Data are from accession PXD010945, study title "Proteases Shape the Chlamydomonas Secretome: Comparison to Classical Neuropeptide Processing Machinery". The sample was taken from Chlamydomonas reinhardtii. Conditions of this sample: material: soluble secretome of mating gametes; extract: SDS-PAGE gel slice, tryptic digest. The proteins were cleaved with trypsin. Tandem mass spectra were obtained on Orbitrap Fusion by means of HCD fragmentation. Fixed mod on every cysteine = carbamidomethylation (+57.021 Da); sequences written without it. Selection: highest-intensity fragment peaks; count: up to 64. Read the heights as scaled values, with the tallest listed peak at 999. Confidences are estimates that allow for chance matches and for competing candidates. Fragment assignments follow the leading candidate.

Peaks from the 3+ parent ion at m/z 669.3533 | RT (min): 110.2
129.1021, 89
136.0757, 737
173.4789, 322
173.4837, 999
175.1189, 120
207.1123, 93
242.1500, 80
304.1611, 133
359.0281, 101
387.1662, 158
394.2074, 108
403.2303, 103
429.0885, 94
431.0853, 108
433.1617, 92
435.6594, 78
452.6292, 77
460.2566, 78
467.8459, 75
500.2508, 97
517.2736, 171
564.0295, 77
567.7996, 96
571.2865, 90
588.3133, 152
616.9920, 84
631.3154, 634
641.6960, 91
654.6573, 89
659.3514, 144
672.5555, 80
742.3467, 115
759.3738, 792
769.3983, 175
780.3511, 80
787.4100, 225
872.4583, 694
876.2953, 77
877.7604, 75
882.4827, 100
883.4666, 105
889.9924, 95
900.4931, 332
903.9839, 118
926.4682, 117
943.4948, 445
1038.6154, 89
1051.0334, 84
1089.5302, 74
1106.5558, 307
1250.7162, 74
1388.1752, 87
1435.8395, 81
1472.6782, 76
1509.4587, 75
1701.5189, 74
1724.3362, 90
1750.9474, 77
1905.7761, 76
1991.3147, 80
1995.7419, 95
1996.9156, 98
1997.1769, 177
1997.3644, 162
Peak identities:
175.1189: y1
304.1611: y2
403.2303: y3
631.3154: y5
759.3738: y6
872.4583: y7
943.4948: y8
1106.5558: y9
903.9839: y17++
517.2736: b5
588.3133: b6
659.3514: b7
787.4100: b9
900.4931: b10
742.3467: y6-NH3
926.4682: y8-NH3
1089.5302: y9-NH3
387.1662: b4-NH3
500.2508: b5-NH3
571.2865: b6-NH3
769.3983: b9-H2O
882.4827: b10-H2O
883.4666: b10-NH3
242.1500: internal LQ
136.0757: imm. Y
Match: QAGFLAAAGLYALQNNVER
Estimated confidence: confident, 99%
Next best: none close
Modifications: none
Share of listed intensity explained: 57%
Cleavages seen: 13 of 18
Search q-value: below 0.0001
Order not shown by the fragments: Q1-A2, G3-L5, A8-G9